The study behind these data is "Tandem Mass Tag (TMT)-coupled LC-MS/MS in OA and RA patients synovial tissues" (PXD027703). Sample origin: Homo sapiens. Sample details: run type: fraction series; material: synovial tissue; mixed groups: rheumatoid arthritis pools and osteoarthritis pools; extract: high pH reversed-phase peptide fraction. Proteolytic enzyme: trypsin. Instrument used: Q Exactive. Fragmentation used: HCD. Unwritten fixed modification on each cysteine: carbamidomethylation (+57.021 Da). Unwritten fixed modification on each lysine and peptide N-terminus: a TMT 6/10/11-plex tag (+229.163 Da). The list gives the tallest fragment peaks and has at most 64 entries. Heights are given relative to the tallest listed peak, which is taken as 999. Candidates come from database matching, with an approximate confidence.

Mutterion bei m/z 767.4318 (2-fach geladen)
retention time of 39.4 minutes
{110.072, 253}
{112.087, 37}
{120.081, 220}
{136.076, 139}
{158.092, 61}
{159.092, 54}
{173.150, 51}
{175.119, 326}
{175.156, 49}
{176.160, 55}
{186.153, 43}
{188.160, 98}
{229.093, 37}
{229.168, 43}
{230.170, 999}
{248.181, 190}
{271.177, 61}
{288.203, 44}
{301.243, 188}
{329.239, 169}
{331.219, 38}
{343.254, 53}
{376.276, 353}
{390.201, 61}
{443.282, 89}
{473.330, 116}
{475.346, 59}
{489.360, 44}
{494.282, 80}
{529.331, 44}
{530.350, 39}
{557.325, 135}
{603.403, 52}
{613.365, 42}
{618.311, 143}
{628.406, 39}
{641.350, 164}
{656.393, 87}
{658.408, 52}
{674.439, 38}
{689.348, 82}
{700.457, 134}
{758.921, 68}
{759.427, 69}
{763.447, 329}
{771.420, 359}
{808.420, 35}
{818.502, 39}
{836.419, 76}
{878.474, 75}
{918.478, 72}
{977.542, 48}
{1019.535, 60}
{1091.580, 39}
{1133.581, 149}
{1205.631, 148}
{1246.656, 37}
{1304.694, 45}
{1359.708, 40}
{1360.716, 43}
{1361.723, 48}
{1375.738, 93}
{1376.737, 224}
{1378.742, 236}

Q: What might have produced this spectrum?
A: VNNVDFTNIIR [0.99]

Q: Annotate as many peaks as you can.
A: 175.119 y1; 288.203 y2; 763.447 y6; 878.474 y7; 977.542 y8; 1091.580 y9; 1205.631 y10; 329.239 b1; 443.282 b2; 557.325 b3; 656.393 b4; 771.420 b5; 1019.535 b7; 1133.581 b8; 1246.656 b9; 158.092 y1-NH3; 271.177 y2-NH3; 301.243 a1; 529.331 a3; 758.921 p-NH3++; 112.087 imm. R-NH3; 120.081 imm. F; 230.170 tag ion; 759.427 p-NH3++ M+1

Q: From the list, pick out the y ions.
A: y1, y2, y6, y7, y8, y9 and y10.

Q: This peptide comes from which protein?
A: Tight junction protein 1 (TJP1, Q07157), residues 470 to 480.

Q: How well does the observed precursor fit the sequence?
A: The error is -1.5 ppm relative to the theoretical m/z of 767.4330.

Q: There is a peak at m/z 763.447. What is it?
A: Ion y6 is the peak at m/z 763.447: the last 6 residues (FTNIIR), charge 1+.